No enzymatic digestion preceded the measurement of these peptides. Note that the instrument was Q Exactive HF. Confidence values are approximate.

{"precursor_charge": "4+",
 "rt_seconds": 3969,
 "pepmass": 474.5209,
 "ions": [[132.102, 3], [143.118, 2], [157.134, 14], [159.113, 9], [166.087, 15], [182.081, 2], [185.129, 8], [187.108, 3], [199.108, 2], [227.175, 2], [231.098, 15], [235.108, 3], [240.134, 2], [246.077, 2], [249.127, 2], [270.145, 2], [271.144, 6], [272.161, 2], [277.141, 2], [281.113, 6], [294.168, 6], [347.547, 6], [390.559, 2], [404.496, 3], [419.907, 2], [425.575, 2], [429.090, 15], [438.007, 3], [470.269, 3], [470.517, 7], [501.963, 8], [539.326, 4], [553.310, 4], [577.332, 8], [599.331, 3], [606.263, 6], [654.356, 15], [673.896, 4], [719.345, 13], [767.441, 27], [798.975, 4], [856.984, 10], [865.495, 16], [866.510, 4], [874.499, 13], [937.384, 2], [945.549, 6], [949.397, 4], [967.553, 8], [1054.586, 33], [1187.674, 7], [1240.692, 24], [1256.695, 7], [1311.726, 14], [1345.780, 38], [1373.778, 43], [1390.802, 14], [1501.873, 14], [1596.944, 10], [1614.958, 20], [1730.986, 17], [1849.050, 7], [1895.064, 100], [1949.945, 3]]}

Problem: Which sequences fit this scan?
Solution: HRPGGGRVKIESVKLDF
ID confidence: firm, 99%

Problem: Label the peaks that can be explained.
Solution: 166.087 y1+ | 187.108 b3-H2O++ | 240.134 b7+++ | 277.141 b2-NH3+ | 281.113 y2+ | 294.168 b2+ | 425.575 b12+++ | 470.269 p-NH3++++ | 577.332 b16+++ | 798.975 b15-H2O++ | 856.984 b16-NH3++ | 865.495 b16++ | 945.549 b9+ | 1187.674 b11+ | 1256.695 b12-H2O+ | 1345.780 a13+ | 1373.778 b13+ | 1390.802 y12+ | 1501.873 b14+ | 1596.944 b15-H2O+ | 1614.958 b15+ | 1895.064 p+